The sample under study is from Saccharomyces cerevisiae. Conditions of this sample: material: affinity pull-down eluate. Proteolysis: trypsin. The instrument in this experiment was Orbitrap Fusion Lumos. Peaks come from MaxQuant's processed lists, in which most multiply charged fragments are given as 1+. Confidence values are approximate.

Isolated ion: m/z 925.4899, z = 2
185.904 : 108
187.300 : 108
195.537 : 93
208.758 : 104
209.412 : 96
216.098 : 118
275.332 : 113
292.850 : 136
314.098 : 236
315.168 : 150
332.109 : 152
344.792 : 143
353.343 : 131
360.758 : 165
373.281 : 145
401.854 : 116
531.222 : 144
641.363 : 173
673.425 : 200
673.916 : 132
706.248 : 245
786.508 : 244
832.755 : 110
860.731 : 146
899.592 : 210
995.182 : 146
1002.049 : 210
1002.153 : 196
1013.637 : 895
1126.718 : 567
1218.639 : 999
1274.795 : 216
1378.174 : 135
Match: EDSMNFINLLSNVLIK, probability 0.90
Molecular formula: C82H136N20O26S
Monoisotopic mass: 1848.9655 Da
Precursor mass error: -0.2 ppm
Explained intensity: 43%
Cleavages seen: 7 of 15
Protein match: Nucleoporin NUP170 (NUP170, P38181)
Organism: Saccharomyces cerevisiae
Observed mass: 1848.965 Da
Fragment ions:
y9 1013.64
y10 1126.72
b6-H2O 706.25
y7 786.51
b3-H2O 314.10
y8 899.59
y6 673.43
b3 332.11
internal-LSN 315.17
y3 373.28